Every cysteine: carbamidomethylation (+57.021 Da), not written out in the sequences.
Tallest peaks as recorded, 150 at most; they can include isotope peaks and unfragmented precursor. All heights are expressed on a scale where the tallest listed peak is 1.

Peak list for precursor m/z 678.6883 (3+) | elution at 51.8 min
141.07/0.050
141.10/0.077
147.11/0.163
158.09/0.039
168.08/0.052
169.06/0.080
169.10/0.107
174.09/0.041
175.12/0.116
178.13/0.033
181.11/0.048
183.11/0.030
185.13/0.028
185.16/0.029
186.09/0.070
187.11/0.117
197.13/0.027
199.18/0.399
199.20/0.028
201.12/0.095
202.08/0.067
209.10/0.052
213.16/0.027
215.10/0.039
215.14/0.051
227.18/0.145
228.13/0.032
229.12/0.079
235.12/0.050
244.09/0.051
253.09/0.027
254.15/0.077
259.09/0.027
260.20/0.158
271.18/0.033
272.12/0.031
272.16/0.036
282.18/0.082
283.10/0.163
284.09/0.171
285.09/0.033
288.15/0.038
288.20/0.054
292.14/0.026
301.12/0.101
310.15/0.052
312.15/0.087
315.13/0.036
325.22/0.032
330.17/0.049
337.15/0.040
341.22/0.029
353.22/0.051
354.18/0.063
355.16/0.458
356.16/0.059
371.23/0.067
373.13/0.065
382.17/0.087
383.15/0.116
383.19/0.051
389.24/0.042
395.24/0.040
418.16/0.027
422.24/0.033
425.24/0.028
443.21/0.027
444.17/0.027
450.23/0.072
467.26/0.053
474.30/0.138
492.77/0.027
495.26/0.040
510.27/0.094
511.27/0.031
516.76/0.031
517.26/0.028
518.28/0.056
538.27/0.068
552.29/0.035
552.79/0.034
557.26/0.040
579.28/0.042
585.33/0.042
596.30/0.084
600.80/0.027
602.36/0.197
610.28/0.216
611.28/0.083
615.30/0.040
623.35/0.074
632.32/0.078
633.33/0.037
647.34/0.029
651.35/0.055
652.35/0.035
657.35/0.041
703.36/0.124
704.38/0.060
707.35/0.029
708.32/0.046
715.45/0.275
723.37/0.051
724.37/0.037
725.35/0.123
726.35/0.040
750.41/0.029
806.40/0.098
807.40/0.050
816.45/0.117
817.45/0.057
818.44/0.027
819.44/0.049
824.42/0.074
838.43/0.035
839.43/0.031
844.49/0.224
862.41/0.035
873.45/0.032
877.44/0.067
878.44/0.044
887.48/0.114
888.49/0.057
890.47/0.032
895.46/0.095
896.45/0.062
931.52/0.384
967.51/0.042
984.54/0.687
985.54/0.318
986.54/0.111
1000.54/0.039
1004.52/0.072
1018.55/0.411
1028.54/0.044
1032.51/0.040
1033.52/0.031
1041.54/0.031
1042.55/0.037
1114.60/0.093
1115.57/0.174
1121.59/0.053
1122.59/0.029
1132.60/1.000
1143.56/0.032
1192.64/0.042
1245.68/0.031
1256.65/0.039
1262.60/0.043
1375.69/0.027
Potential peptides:
  QGDVLDLTAHPALANEELK (very strong, 99%)
PTMs: none
Share of listed intensity explained: 38%
Residues whose order the peaks leave open: Q1-G2, V4-L7
Annotated peaks: 147.11 [y1]; 158.09 [a2]; 168.08 [b2-H2O]; 169.06 [b2-NH3]; 186.09 [b2]; 260.20 [y2]; 272.12 [GDV internal]; 282.18 [PAL internal]; 283.10 [b3-H2O]; 284.09 [b3-NH3]; 285.09 [b3-NH3 M+1]; 292.14 [TAH-H2O internal]; 301.12 [b3]; 310.15 [TAH internal]; 312.15 [DLT-H2O internal]; 315.13 [ANE internal]; 330.17 [DLT internal]; 353.22 [PALA internal]; 371.23 [y3-H2O]; 373.13 [NEE internal]; 382.17 [b4-H2O]; 383.15 [b4-NH3]; 389.24 [y3]; 444.17 [ANEE internal]; 467.26 [PALAN internal]; 492.77 [y9++]; 495.26 [b5-H2O]; 516.76 [b10-H2O++]; 517.26 [b10-H2O++ M+1]; 518.28 [y4]; 552.29 [y10-H2O++]; 552.79 [y10-H2O++ M+1]; 596.30 [PALANE internal]; 600.80 [b12-H2O++]; 610.28 [b6-H2O]; 615.30 [y5-NH3]; 632.32 [y5]; 633.33 [y5 M+1]; 647.34 [y12++]; 657.35 [b13-H2O++]; 703.36 [y6]; 723.37 [b7-H2O]; 724.37 [b7-H2O M+1]; 816.45 [y7]; 817.45 [y7 M+1]; 824.42 [b8-H2O]; 887.48 [y8]; 888.49 [y8 M+1]; 895.46 [b9-H2O]; 967.51 [y9-NH3]; 984.54 [y9]; 985.54 [y9 M+1]; 986.54 [y9 M+2]; 1032.51 [b10-H2O]; 1121.59 [y10]; 1122.59 [y10 M+1]; 1192.64 [y11]

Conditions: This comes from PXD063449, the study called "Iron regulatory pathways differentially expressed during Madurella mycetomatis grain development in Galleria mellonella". The biological material was derived from Madurella mycetomatis. The peptides result from digestion with trypsin. Mass spectrometer Q Exactive, fragmentation HCD.